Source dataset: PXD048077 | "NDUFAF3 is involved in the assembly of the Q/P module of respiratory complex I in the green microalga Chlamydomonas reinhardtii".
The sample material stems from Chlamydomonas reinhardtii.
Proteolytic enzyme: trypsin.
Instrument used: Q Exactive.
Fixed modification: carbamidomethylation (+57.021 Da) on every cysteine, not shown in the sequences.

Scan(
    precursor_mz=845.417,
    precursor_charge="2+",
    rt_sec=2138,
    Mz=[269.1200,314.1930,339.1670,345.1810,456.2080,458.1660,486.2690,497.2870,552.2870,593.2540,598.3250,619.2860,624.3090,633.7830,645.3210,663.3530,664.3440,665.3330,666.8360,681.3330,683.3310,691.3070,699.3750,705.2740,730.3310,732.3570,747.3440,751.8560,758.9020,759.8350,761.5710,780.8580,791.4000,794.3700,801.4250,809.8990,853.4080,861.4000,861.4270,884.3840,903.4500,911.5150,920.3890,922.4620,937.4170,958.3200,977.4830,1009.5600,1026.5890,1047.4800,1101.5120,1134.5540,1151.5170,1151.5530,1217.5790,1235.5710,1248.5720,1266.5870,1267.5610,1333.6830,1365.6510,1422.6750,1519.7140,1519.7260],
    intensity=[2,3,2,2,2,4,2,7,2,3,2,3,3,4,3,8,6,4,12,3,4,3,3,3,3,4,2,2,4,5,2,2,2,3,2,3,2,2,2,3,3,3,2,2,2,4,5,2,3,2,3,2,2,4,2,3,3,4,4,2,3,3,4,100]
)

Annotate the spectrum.
663.3530 [y5] | 791.4000 [y6 +Q] | 977.4830 [y7 +W] | 1151.5530 [y9 +SS] | 1266.5870 [y10 +N[+0.9840]] | 633.7830 [y10^2] | 1365.6510 [y11 +V] | 683.3310 [y11^2] | 1422.6750 [y12 +G] | 1519.7140 [y13 +P] | 809.8990 [y14^2 +V] | 1047.4800 [y8-17] | 1248.5720 [y10-18] | 751.8560 [y13-17^2]

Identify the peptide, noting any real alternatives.
AVPGVN[+0.9840]SSWQPDYIR, probability 99%

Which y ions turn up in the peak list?
y5, y6, y7, y9, y10, y11, y12, y13 and y14.

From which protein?
Acetyltransferase component of pyruvate dehydrogenase complex (CHLRE_09g386735v5, A0A2K3DCF4), residues 467 to 481.